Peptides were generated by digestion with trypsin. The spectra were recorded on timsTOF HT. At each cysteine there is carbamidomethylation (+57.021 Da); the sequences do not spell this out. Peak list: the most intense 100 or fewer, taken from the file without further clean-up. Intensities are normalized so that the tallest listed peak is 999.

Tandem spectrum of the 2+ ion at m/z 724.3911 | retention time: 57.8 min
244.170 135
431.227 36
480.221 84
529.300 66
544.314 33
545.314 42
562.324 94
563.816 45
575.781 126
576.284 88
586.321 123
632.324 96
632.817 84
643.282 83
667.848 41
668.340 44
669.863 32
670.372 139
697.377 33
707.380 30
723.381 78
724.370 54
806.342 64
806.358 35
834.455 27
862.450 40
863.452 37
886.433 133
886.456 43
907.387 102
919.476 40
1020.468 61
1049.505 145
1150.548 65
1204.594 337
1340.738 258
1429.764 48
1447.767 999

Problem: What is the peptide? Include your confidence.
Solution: LALTYYHGGLDPK
Reliability: 0.90

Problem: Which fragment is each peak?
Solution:
  1447.767 precursor
  1204.594 b11
  1049.505 y9
  244.170 y2
  886.433 y8
  575.781 y10++
  586.321 y6
  632.324 y11++
  562.324 b5
  576.284 y10++ M+1
  529.300 y5
  1150.548 y10
  667.848 y12++
  862.450 b7
  919.476 b8
  863.452 b7 M+1
  544.314 b5-H2O
  707.380 b6-H2O
  834.455 a7

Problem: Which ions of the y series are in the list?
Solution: y2, y5, y6, y8, y9, y10, y11 and y12.

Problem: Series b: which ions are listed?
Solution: b5, b7, b8 and b11.

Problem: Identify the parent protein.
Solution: Internal (Core) protein (A0A6M4B765, Pseudomonas phage), residues 571 to 583.